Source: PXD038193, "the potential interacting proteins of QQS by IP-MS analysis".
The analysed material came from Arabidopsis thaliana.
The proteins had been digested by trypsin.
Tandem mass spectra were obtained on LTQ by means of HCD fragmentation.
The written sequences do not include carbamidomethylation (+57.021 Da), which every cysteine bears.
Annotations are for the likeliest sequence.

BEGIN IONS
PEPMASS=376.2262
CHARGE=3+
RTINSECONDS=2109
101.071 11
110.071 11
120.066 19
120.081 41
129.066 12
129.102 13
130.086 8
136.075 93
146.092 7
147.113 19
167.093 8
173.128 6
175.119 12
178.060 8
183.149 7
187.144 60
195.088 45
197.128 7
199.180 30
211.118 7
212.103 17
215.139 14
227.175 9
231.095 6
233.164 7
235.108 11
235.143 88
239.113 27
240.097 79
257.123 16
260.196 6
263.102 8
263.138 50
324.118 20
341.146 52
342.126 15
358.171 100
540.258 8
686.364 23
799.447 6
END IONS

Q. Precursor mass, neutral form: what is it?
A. It comes to 1125.657 Da, via (m/z − 1.00728) × 3.

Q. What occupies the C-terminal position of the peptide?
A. K, that is, lysine.

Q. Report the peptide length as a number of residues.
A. A total of 10 residues.

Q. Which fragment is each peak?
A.
147.11,y(1)
260.20,y(2)
686.36,y(6)
799.45,y(7)
215.14,b(2)
129.10,y(1)-H2O
130.09,y(1)-NH3
197.13,b(2)-H2O
187.14,a(2)
110.07,immonium H

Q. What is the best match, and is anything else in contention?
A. TLLLGMTHIK
ID confidence: 99%
Next best: n/a

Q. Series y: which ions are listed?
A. y1, y2, y6 and y7.

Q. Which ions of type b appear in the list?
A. b2.